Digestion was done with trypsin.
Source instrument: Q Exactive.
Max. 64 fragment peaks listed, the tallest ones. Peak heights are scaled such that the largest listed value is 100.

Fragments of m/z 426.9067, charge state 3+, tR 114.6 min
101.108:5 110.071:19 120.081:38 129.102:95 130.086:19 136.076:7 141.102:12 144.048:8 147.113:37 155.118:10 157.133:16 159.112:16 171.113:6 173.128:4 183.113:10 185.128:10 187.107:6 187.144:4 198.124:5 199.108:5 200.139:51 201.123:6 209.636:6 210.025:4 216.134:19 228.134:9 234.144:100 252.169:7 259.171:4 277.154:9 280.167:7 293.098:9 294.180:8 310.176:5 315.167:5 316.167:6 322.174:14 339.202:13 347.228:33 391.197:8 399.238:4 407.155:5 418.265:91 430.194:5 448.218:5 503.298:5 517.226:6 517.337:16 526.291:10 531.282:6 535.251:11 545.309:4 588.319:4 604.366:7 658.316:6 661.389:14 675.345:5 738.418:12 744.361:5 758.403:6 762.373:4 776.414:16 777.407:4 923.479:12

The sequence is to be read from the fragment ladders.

Taking the precursor at m/z 426.9067 with its charge of 3+, we get a neutral mass of 1277.698 Da.

y ions read from the C-terminal end; the starting point is water plus a proton (19.018):
y1 147.113: +128.095 = K
y2 234.144: +87.031 = S
y3 347.228: +113.084 = L/I
y4 418.265: +71.037 = A
y5 517.337: +99.072 = V
y6 604.366: +87.029 = S
y7 661.389: +57.023 = G
y8 776.414: +115.025 = maybe D
y9 923.479: +147.065 = F
From the final y ion to the full peptide (MH+): 355.23 = an unassigned stretch

For the b series, read from the N-terminus and start from a proton (1.007):
b2 228.134: +227.127 = perhaps A + R, or L/I + N, or Q + V (order unknown)
b4 503.298: +275.164 = perhaps F + K (order unknown)
b6 675.345: +172.047 = perhaps D + G (order unknown)
b7 762.373: +87.028 = S

Joining the ladders at b 228.134 and y 923.479: 128.10 = K

Partial sequence: [227.127]KF[115.025]GSVALSK. Read L as L or I.

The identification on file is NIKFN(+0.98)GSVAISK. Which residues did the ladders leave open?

227.127: NI, 227.127 by calculation
115.025: N(+0.98), 115.027 by calculation
Calculated mass 1277.698 Da; observed 1277.698 Da.

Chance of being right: 99%
Identified fragments: 147.113 -> y1, 234.144 -> y2, 347.228 -> y3, 418.265 -> y4, 209.636 -> y4++, 517.337 -> y5, 259.171 -> y5++, 604.366 -> y6, 661.389 -> y7, 776.414 -> y8, 923.479 -> y9, 526.291 -> y10++, 228.134 -> b2, 503.298 -> b4, 675.345 -> b6, 762.373 -> b7, 129.102 -> y1-H2O, 130.086 -> y1-NH3, 216.134 -> y2-H2O, 201.123 -> y4-NH3++, 758.403 -> y8-H2O, 339.202 -> b3-NH3, 658.316 -> b6-NH3, 744.361 -> b7-H2O, 200.139 -> a2, 157.133 -> AI-CO internal, 159.112 -> SV-CO internal, 171.113 -> VA internal, 185.128 -> AI internal, 187.107 -> SV internal, 315.167 -> GSVA internal, 391.197 -> KFN(+0.98) internal, 407.155 -> FN(+0.98)GS internal, 448.218 -> KFN(+0.98)G internal, 101.108 -> immonium K, 120.081 -> immonium F